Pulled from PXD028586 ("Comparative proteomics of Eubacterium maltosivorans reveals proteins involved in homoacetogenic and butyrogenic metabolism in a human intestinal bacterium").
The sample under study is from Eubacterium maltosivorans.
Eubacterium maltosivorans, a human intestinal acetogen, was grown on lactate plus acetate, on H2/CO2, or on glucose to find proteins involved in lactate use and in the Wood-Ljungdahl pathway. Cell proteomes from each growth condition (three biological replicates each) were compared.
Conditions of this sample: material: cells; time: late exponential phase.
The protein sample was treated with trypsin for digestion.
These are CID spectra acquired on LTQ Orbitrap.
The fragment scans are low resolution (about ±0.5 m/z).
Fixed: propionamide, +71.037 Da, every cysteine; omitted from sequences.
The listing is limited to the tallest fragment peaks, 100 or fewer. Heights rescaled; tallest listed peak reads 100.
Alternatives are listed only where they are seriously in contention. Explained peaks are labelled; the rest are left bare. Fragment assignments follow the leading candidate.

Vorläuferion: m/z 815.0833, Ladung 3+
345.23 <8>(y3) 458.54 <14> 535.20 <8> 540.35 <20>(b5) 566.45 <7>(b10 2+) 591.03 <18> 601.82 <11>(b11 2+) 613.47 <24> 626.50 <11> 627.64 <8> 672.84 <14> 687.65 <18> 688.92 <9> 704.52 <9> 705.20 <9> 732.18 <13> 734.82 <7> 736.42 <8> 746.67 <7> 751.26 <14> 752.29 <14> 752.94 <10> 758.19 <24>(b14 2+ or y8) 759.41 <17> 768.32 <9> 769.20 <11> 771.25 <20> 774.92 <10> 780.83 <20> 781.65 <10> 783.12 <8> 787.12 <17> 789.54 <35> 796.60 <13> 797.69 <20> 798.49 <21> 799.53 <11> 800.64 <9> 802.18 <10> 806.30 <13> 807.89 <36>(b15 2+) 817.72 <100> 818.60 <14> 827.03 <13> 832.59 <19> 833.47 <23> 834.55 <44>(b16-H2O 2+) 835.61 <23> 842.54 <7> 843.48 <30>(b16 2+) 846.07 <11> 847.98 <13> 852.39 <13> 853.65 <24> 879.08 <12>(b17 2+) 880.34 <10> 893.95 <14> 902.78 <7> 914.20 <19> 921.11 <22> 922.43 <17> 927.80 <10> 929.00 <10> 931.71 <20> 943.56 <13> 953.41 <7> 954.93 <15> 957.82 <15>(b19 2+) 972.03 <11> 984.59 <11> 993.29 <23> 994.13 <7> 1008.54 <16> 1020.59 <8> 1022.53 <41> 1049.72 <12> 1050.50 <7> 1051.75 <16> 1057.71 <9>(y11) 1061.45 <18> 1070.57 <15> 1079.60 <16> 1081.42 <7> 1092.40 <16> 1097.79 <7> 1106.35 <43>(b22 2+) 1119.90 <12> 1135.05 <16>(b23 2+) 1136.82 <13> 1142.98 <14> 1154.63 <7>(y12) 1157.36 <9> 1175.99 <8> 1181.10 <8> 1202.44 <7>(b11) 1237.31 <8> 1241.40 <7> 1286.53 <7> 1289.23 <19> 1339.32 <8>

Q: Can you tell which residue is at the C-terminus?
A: R (arginine).

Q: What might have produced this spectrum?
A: MGHVDSEVYLASPEVAAASAILGR [confident, 99%]

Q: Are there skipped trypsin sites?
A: Count: 0.

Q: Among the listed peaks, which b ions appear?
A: b5, b10, b11, b15, b16, b17, b19, b22 and b23.

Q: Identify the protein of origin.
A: 3-isopropylmalate dehydratase large subunit (leuC, A0A4P9C8D6), residues 390 to 413.

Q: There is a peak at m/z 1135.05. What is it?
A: Peak at m/z 1135.05, assigned b23 2+: the first 23 residues (MGHVDSEVYLASPEVAAASAILG), charge 2+.